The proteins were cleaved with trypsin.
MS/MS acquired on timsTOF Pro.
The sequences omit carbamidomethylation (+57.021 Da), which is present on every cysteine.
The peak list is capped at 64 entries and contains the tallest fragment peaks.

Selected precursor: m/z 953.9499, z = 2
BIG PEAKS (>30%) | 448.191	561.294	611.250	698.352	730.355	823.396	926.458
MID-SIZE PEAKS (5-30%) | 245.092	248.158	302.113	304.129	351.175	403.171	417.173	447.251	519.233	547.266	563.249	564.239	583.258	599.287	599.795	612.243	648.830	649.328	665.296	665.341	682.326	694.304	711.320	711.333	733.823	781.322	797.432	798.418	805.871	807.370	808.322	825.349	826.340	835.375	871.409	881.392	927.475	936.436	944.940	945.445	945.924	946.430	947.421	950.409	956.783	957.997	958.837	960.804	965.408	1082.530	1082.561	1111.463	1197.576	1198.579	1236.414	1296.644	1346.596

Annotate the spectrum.
b2-NH3 245.09
y2 248.16
internal-VHN 351.18
y4 447.25
b3 448.19
y5 561.29
internal-WYVD 564.24
a4 583.26
y11²⁺ 599.29
b4 611.25
y12²⁺ 648.83
y12²⁺ iso1 649.33
b11-NH3²⁺ 665.30
y6 698.35
y13²⁺ 730.36
y7 797.43
b6-NH3 808.32
y14²⁺ 823.40
b6 825.35
y15-H2O²⁺ 871.41
y8 926.46
precursor-H2O²⁺ 944.94
precursor-NH3²⁺ 945.45
y10 1082.56
y11 1197.58
y12 1296.64
b11 1346.60

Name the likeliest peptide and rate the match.
FNWYVDGVEVHNAQTK, confident

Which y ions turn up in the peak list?
y2, y4, y5, y6, y7, y8, y10, y11, y12, y13 and y14.